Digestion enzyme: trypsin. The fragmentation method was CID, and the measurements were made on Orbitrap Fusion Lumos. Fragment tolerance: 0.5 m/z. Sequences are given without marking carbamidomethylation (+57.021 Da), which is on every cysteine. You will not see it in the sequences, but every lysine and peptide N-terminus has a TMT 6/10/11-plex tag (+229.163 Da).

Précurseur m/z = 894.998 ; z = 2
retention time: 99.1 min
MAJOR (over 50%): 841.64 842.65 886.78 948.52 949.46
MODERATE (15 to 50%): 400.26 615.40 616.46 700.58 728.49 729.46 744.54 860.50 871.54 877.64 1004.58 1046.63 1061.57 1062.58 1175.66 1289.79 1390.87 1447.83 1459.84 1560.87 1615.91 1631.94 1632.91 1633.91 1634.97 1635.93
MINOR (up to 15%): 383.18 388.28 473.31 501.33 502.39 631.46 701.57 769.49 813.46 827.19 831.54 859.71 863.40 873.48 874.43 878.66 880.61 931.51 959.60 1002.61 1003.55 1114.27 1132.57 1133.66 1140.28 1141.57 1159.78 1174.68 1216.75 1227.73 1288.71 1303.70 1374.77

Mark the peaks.
mz,ion
383.18,y3-17
388.28,b2
400.26,y3
473.31,a3
501.33,b3
615.40,b4
616.46,b4 M+1
700.58,a5
728.49,b5
729.46,b5 M+1
813.46,a6
841.64,b6
931.51,y8-17
948.52,y8
1061.57,y9
1174.68,y10
1288.71,y11

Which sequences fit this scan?
TGINILPSNSYPQR
Certainty: 98%